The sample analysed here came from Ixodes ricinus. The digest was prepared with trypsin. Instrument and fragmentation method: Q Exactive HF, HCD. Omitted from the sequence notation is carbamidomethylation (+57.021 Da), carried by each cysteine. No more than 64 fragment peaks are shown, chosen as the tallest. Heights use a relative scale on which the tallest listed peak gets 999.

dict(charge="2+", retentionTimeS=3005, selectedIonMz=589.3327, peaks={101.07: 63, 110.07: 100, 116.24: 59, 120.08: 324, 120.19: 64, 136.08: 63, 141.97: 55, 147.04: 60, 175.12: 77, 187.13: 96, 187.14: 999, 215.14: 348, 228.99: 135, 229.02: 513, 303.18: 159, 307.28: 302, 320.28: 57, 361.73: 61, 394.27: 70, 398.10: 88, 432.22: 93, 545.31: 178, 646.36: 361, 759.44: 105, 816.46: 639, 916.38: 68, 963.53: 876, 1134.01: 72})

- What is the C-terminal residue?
  R (arginine).

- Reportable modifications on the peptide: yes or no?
  No modifications to list.

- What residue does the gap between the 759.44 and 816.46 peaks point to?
  The spacing comes out at 57.02. That corresponds to glycine (G), residue mass 57.02.

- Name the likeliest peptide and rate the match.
  TLFGLTLEQR
How sure: almost certain, 99%

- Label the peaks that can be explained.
  Imm-Q (101.07) | Imm-F (120.08) | y1 (175.12) | a2 (187.14) | b2 (215.14) | y2 (303.18) | y3 (432.22) | y4 (545.31) | y5 (646.36) | y6 (759.44) | y7 (816.46) | y8 (963.53)

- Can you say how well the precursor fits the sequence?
  That is an error of +0.5 ppm, since the calculated m/z is 589.3324.

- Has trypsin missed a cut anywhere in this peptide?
  Missed cleavages: none.